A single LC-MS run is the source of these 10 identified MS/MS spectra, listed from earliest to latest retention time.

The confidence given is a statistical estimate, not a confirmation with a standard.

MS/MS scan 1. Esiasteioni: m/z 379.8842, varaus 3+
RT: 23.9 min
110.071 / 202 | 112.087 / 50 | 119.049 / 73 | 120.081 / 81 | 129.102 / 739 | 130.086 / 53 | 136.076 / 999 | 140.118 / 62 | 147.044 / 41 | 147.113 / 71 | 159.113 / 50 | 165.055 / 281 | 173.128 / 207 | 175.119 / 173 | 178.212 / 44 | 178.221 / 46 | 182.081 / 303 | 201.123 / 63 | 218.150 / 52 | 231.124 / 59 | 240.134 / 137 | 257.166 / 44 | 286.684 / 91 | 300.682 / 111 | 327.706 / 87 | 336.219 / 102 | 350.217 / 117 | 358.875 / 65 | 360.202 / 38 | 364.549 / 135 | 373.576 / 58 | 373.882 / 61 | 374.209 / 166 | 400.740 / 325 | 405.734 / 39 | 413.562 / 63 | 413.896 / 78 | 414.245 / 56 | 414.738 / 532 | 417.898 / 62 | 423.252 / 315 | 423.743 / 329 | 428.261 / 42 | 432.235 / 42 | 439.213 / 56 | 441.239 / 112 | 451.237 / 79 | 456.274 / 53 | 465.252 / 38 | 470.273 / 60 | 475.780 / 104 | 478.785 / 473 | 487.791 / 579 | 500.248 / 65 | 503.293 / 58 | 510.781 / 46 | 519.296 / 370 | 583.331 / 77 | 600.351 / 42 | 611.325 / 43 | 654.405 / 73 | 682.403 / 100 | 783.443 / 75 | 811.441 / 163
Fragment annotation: y1 +Y = 182.081 | b2 +SL = 201.123 | b4^2 +RR = 257.166 | b5^2 +S = 300.682 | b6^2 +V = 350.217 | b7^2 +E = 414.738 | b8^2 +K = 478.785 | b5-17 = 583.331 | b6-17 = 682.403 | b7-17 = 811.441 | b7-18^2 = 405.734 | b8-17^2 = 470.273 | a2 = 173.128 | p-18^3 = 373.882 | p-17^3 = 374.209 | Imm-R-17 = 112.087 | Imm-Y = 136.076
Top hit: SLRRSVEKY
Probability: 99%

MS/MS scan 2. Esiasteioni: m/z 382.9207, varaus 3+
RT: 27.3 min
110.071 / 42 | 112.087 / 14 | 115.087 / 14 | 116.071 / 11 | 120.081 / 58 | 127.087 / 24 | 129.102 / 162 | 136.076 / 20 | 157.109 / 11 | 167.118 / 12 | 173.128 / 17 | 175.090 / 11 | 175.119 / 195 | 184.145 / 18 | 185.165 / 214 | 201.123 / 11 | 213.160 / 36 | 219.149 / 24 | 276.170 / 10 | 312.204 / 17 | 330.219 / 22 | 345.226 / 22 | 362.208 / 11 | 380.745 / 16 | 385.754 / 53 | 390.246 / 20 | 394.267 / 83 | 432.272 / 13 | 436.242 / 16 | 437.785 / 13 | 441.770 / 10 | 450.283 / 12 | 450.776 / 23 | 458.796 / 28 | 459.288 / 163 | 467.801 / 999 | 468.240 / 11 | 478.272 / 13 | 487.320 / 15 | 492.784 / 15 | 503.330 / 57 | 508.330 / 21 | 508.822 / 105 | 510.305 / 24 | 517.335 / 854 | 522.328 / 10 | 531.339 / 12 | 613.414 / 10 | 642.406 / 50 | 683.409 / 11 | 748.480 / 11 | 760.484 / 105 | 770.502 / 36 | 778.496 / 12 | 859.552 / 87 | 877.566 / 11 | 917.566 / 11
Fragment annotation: y1 +R = 175.119 | y3 +SK = 390.246 | y4 +I = 503.330 | y5^2 +R = 330.219 | y6^2 +K = 394.267 | y7^2 +F = 467.801 | y7^3 = 312.204 | y8^2 +V = 517.335 | y8^3 = 345.226 | b2 +IV = 213.160 | y1-18 = 157.109 | y5-17 = 642.406 | y6-17 = 770.502 | y6-17^2 = 385.754 | y7-17 = 917.566 | y7-18^2 = 458.796 | y7-17^2 = 459.288 | y8-18^2 = 508.330 | y8-17^2 = 508.822 | a2 = 185.165 | int(IS-28) = 173.128 | int(IS) = 201.123 | int(FK) = 276.170 | int(FKR) = 432.272 | int(VFKR) = 531.339 | Imm-R-17 = 112.087 | Imm-F = 120.081
Top hit: IVFKRISKR
Probability: 99%

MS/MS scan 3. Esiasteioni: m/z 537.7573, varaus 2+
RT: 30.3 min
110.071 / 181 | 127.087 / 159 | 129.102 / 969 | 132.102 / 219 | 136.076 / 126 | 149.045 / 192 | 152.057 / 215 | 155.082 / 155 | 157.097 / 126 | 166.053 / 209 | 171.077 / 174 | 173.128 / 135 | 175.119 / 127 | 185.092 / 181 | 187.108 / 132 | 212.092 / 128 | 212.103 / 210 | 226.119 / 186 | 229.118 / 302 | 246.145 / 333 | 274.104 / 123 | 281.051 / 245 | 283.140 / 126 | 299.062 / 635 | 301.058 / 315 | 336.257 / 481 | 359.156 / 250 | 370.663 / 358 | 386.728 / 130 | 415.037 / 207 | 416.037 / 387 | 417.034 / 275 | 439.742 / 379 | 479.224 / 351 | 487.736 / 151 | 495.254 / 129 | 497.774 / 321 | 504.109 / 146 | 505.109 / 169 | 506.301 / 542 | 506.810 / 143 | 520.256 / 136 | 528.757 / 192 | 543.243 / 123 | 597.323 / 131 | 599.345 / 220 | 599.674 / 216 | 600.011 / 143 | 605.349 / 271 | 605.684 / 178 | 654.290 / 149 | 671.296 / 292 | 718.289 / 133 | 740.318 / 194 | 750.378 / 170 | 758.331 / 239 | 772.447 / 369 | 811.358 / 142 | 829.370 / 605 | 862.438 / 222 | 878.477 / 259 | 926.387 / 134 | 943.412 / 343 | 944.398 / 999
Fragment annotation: y1 +L = 132.102 | y2 +N = 246.145 | b3 +KDD = 359.156 | b5 +PS = 543.243 | b6 +Q = 671.296 | b7 +S = 758.331 | b8 +A = 829.370 | b9 +N = 943.412 | y2-17 = 229.118 | b2-18 = 226.119 | b7-18 = 740.318 | b7-18^2 = 370.663 | b8-18 = 811.358 | b9-17 = 926.387 | p-18^2 = 528.757
Top hit: KDDPSQSANL
Probability: 99%

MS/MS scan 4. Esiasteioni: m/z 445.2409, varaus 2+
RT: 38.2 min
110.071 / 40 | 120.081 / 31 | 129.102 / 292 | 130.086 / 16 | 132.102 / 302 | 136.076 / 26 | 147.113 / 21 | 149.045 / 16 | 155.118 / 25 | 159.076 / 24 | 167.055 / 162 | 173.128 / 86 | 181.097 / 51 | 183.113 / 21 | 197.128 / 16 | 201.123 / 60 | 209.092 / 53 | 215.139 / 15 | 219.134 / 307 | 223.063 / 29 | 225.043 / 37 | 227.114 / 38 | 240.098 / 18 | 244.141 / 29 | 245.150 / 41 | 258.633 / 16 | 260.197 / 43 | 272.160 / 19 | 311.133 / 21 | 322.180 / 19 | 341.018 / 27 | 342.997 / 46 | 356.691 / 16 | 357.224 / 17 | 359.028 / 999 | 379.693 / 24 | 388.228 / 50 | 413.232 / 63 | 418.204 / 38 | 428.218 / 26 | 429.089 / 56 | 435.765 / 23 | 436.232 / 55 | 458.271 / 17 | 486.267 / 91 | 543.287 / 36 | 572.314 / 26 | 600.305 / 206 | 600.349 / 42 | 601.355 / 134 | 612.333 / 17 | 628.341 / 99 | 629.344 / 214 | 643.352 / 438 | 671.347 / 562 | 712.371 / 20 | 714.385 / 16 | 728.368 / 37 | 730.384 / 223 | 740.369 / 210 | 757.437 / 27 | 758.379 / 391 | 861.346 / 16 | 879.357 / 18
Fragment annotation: y1 +L = 132.102 | y2 +S = 219.134 | b2 +SR = 244.141 | b3 +L = 357.224 | b4 +E = 486.267 | b5 +G = 543.287 | b6 +G = 600.305 | b7 +A = 671.347 | b8 +S = 758.379 | b8^2 = 379.693 | y2-18 = 201.123 | y3-18 = 272.160 | b2-17 = 227.114 | b8-18 = 740.369 | a4 = 458.271 | a6 = 572.314 | a7 = 643.352 | a8 = 730.384 | p-18^2 = 436.232
Top hit: SRLEGGASL
Probability: 99%

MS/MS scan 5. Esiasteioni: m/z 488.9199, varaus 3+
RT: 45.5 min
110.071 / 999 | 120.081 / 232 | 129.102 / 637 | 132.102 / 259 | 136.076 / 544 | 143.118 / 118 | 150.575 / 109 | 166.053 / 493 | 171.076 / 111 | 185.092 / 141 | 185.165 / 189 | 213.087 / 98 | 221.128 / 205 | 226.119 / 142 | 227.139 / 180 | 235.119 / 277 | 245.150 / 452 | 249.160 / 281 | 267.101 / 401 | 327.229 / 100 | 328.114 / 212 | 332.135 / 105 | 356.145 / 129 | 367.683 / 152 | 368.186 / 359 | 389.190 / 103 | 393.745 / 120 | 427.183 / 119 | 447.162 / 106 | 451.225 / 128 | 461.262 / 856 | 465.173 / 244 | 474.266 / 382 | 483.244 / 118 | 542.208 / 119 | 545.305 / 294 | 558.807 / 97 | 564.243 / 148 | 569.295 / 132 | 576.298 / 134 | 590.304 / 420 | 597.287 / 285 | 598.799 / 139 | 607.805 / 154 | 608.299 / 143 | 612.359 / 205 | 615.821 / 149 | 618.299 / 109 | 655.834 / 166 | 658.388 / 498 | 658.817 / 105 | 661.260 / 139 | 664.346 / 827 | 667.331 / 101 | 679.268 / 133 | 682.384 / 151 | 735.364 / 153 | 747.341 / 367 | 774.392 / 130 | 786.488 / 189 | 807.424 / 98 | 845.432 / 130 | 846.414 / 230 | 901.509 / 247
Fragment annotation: y1 +L = 132.102 | y4 +REQ = 545.305 | y5 +L = 658.388 | y6 +K = 786.488 | y6^2 = 393.745 | y7 +D = 901.509 | y10^2 +DDV = 615.821 | y11^2 +P = 664.346 | b2 +HP = 235.119 | b4 +DD = 465.173 | b5 +V = 564.243 | b6 +D = 679.268 | b11^2 = 667.331 | y11-17^2 = 655.834 | b3-18 = 332.135 | b4-18 = 447.162 | b6-18 = 661.260 | b11-17^2 = 658.817 | p-17^3 = 483.244 | int(PDD) = 328.114 | int(PDDV) = 427.183 | int(PDDVD) = 542.208 | Imm-H = 110.071
Top hit: HPDDVDKLREQL
Probability: 99%

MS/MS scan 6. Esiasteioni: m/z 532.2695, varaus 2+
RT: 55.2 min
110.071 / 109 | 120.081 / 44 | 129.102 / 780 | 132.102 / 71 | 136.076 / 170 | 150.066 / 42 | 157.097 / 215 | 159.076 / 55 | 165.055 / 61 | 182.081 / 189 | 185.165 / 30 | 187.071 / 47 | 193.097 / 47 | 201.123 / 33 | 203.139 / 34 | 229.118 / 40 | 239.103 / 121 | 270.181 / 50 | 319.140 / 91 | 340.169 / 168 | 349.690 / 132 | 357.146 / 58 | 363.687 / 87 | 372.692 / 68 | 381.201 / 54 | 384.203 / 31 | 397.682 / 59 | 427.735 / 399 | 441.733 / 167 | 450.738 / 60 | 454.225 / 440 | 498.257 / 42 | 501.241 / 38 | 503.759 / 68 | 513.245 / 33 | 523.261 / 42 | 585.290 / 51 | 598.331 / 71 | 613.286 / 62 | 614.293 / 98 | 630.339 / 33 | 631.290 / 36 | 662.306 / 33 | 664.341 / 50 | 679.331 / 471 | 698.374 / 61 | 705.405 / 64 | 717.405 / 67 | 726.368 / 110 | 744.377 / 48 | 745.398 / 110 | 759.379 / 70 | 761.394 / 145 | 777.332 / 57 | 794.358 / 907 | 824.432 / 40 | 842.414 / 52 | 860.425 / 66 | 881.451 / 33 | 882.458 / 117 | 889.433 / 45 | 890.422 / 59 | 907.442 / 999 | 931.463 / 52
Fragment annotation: y1 +Y = 182.081 | y2 +H = 319.140 | y5 +GRF = 679.331 | y5^2 = 340.169 | y6 +D = 794.358 | y6^2 = 397.682 | y7 +L = 907.442 | y7^2 = 454.225 | y8^2 +V = 503.759 | b2 +GV = 157.097 | b3 +L = 270.181 | b6 +DGR = 598.331 | b7 +F = 745.398 | b8 +H = 882.458 | b8^2 = 441.733 | y5-17 = 662.306 | y6-17 = 777.332 | y7-18 = 889.433 | y7-17 = 890.422 | a2 = 129.102 | a7 = 717.405 | p-18^2 = 523.261 | int(LD-28) = 201.123 | int(LD) = 229.118 | int(GRFH) = 498.257 | Imm-H = 110.071 | Imm-F = 120.081 | Imm-Y = 136.076
Top hit: GVLDGRFHY
Probability: 99%
Apparently also in the isolation window: VFHETPLGY [z=2] - y2 = 239.103 | b3 = 384.203 | b4 = 513.245 | b5 = 614.293 | b7 = 824.432 | b8 = 881.451

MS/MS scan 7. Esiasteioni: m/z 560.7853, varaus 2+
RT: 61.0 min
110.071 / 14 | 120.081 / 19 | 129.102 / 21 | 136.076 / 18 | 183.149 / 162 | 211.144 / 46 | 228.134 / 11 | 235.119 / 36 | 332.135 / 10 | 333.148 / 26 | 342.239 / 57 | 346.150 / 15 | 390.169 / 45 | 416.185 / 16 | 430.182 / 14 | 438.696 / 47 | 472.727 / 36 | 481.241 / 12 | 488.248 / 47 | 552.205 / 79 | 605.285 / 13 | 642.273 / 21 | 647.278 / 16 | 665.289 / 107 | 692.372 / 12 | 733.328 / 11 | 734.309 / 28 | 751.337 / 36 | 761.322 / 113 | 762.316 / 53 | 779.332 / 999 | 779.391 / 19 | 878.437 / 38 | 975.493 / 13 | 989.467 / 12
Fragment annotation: y3 +PIL = 342.239 | b2 +HP = 235.119 | b5 +DSD = 552.205 | b6 +L = 665.289 | b6^2 = 333.148 | b7 +N = 779.332 | b7^2 = 390.169 | b8^2 +P = 438.696 | b9 +I = 989.467 | b3-18 = 332.135 | b6-18 = 647.278 | b7-18 = 761.322 | b8-17^2 = 430.182 | a7 = 751.337 | int(PI-28) = 183.149 | int(PI) = 211.144 | int(LN) = 228.134 | int(PDSDLN) = 642.273 | Imm-H = 110.071
Top hit: HPDSDLNPIL
Probability: 99%

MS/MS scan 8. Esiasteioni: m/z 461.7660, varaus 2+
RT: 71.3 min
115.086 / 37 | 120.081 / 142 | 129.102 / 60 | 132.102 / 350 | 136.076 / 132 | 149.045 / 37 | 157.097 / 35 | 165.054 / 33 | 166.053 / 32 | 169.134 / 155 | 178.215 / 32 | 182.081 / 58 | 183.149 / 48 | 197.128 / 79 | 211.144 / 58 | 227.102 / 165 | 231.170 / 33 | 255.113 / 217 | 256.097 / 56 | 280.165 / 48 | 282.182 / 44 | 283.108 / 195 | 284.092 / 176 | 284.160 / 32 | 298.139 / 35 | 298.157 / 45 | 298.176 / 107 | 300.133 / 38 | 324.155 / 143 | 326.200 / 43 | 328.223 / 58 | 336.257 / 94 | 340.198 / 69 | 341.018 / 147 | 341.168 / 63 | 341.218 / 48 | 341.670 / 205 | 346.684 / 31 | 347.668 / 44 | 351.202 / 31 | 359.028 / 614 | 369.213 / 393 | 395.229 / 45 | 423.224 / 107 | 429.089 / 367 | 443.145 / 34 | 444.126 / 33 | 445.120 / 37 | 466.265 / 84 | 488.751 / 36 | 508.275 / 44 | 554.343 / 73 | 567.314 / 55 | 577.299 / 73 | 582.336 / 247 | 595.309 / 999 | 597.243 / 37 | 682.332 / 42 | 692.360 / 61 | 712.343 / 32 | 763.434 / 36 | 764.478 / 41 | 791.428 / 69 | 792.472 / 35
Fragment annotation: y1 +L = 132.102 | y2 +V = 231.170 | y3 +P = 328.223 | b3 +SPL = 298.176 | b4 +A = 369.213 | b5 +P = 466.265 | b6 +E = 595.309 | b7 +P = 692.360 | b8 +V = 791.428 | b3-18 = 280.165 | b4-18 = 351.202 | b6-18 = 577.299 | a2 = 157.097 | a4 = 341.218 | a6 = 567.314 | a8 = 763.434 | int(PLA) = 282.182 | int(APE) = 298.139 | int(PEP) = 324.155 | int(PEPV) = 423.224 | int(PLAPE) = 508.275
Top hit: SPLAPEPVL
Probability: 98%

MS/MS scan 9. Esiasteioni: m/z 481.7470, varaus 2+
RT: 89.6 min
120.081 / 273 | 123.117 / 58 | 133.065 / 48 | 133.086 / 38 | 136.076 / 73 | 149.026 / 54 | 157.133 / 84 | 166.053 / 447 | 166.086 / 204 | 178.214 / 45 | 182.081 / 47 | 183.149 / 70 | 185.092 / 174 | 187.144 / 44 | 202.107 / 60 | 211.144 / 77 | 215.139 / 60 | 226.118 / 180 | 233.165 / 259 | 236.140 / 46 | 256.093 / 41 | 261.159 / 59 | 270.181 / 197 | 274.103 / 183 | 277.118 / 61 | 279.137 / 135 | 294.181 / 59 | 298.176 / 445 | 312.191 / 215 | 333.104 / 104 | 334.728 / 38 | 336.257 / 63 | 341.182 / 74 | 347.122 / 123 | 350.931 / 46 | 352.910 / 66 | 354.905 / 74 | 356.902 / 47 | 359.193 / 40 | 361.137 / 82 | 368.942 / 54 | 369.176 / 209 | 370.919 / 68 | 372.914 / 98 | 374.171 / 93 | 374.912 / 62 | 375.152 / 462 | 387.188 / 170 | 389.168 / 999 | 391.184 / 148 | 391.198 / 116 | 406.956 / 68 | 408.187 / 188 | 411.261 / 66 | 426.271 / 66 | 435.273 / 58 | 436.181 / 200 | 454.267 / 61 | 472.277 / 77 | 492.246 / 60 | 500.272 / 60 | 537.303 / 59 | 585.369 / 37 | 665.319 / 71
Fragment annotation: y1 +M(ox) = 166.053 | y2 +I = 279.137 | y6 = 665.319 | b2 +(ac)-AA = 185.092 | b3 +I = 298.176 | b4 +L = 411.261 | y2-64 = 215.139 | a3 = 270.181
Top hit: (ac)-AAILGDTIM(ox)
Probability: 99%

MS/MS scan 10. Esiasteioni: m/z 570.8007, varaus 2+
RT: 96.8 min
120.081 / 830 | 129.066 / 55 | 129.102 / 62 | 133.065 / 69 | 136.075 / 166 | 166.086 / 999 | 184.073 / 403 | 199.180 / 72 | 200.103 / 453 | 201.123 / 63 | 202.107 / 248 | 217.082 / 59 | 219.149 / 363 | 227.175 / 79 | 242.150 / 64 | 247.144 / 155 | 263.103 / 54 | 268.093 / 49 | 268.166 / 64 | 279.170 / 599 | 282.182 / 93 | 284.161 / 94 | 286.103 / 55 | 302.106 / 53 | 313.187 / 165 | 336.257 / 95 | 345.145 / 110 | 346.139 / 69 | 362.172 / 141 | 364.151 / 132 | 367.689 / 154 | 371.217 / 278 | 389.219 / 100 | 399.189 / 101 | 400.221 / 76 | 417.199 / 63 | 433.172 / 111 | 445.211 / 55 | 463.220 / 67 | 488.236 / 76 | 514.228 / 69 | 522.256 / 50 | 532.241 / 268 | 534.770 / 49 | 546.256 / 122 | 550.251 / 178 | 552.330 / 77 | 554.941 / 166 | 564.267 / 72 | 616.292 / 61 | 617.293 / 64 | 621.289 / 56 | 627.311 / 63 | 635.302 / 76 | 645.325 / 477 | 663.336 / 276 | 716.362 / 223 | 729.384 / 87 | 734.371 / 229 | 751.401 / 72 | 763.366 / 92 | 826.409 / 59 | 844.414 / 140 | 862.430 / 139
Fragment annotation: y1 +F = 166.086 | y2 +L = 279.170 | b2 +VF = 247.144 | b3 +D = 362.172 | b4 +T = 463.220 | b5 +S = 550.251 | b6 +I = 663.336 | b7 +A = 734.371 | b8 +Q = 862.430 | y3-18 = 389.219 | b4-18 = 445.211 | b5-18 = 532.241 | b6-18 = 645.325 | b7-18 = 716.362 | b8-18 = 844.414 | a2 = 219.149 | a5 = 522.256 | int(AQ) = 200.103 | int(SI) = 201.123 | int(DT) = 217.082 | int(QL) = 242.150 | int(FD) = 263.103 | int(IAQ) = 313.187 | int(FDT-18) = 346.139 | int(FDT) = 364.151 | int(SIAQ) = 400.221 | int(DTSI) = 417.199 | Imm-F = 120.081
Top hit: VFDTSIAQLF
Probability: 99%

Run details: The specimen is from Homo sapiens. Sample details: extract: HLA-I bound peptides (immunoprecipitation). The peptides were analyzed without enzymatic digestion. Acquisition details: instrument Orbitrap Fusion Lumos, fragmentation HCD.